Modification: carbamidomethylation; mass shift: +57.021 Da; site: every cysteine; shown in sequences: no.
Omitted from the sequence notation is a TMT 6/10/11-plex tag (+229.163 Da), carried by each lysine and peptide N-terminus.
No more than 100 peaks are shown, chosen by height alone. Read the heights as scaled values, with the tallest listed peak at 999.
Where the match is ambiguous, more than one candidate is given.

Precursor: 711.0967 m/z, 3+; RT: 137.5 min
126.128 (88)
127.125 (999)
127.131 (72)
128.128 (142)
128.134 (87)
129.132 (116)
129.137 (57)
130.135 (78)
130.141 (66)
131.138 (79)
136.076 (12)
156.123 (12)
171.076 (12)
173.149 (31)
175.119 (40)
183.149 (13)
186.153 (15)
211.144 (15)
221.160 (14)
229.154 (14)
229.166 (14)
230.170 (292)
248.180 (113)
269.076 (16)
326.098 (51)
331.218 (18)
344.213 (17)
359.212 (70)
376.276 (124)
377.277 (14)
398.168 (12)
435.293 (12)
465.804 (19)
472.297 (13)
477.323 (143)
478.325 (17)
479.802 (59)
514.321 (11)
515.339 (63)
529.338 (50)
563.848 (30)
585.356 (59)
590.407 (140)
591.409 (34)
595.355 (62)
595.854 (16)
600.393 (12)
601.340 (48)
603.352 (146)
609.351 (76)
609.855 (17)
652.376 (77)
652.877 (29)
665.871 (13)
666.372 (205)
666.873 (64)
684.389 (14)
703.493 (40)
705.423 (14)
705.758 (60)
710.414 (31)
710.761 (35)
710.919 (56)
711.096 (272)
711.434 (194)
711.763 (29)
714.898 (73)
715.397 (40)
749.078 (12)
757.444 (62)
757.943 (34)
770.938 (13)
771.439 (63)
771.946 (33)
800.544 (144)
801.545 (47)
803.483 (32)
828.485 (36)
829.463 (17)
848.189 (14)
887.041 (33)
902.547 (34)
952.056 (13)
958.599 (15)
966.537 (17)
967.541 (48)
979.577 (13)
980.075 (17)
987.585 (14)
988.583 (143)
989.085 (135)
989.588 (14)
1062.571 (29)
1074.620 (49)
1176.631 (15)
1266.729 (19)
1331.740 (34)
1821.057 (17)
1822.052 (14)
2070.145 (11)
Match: ELEKVCNPIITK (confidence 99%)
PTMs: only the fixed ones
Precursor error: -0.4 ppm
Cleavages seen: 11 of 11
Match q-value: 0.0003
Organism: Homo sapiens
Residues the ladder does not order: none
Fragment assignments: 126.128 = reporter ion | 127.125 = reporter ion | 127.131 = reporter ion | 128.128 = reporter ion | 128.134 = reporter ion | 129.132 = reporter ion | 129.137 = reporter ion | 130.135 = reporter ion | 130.141 = reporter ion | 131.138 = reporter ion | 183.149 = internal PI-CO | 211.144 = internal PI | 230.170 = whole tag | 331.218 = a(1) | 359.212 = b(1) | 376.276 = y(1) | 377.277 = y(1) isotope | 472.297 = b(2) | 477.323 = y(2) | 478.325 = y(2) isotope | 479.802 = b(4)++ | 529.338 = b(5)++ | 590.407 = y(3) | 591.409 = y(3) isotope | 600.393 = internal LEK | 601.340 = b(3) | 609.351 = b(6)++ | 609.855 = b(6)++ isotope | 666.372 = b(7)++ | 666.873 = b(7)++ isotope | 703.493 = y(4) | 705.423 = precursor-NH3+++ | 711.096 = precursor+++ | 711.434 = precursor+++ isotope | 711.763 = precursor+++ 2nd isotope | 714.898 = b(8)++ | 715.397 = b(8)++ isotope | 771.439 = b(9)++ | 771.946 = b(9)++ isotope | 800.544 = y(5) | 801.545 = y(5) isotope | 887.041 = y(11)++ | 958.599 = b(4) | 1074.620 = y(7) | 1331.740 = b(7)

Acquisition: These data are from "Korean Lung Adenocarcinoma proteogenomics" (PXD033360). This one is from Homo sapiens. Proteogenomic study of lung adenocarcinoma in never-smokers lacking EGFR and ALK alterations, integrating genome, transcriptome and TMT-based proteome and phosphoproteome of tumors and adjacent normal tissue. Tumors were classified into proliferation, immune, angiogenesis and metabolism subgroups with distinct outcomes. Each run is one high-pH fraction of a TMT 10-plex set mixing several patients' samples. Experimental condition: material: lung tissue; clinical group: never-smoker lung adenocarcinoma without EGFR or ALK alteration; extract: tryptic peptides, high-pH reversed-phase fraction, global proteome; fraction: 8. Digestion enzyme: trypsin. Instrument: Q Exactive (fragmentation by HCD).